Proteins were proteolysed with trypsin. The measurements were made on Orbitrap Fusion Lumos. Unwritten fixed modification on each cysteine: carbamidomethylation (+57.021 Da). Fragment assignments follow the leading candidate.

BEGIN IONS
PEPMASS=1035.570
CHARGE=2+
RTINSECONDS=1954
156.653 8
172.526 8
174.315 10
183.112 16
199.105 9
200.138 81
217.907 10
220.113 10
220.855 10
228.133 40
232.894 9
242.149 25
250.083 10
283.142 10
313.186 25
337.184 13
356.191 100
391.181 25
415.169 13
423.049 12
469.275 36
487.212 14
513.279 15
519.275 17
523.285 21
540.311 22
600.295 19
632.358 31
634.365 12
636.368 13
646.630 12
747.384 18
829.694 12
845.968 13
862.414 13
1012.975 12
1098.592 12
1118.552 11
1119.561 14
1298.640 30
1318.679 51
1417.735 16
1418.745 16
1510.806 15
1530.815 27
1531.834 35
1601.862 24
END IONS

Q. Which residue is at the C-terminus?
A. Lysine, symbol K.

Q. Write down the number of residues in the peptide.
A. 18 residues in total.

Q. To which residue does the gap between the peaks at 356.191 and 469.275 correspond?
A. A difference of 113.084 is observed; it matches leucine or isoleucine (L/I), residue mass 113.084.

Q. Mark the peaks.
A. 391.18 y(3) +DEK | 519.28 y(4) +K | 632.36 y(5) +L | 747.38 y(6) +D | 862.41 y(7) +D | 1318.68 y(11) | 1417.74 y(12) +V | 1601.86 y(14) +AL | 228.13 b(2) +NI | 356.19 b(3) +Q | 469.28 b(4) +L | 540.31 b(5) +A | 523.29 b(5)-NH3 | 636.37 b(6)-NH3 | 200.14 a(2) | 242.15 int. IQ | 313.19 int. QLA | 487.21 int. KQDD | 1418.75 y(12) isotope

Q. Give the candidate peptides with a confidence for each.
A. {"NIQLALVSLKQDDLKDEK": "99%"}

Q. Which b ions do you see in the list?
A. b2, b3, b4 and b5.

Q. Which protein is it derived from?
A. Hypothetical lipoprotein (Fjoh_3505, A5FE45), residues 424 to 441.

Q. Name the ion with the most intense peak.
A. m/z 356.191, ion b(3), the first 3 residues (NIQ), charge 1+.

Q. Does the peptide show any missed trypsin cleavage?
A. 2 altogether: after K10 and K15.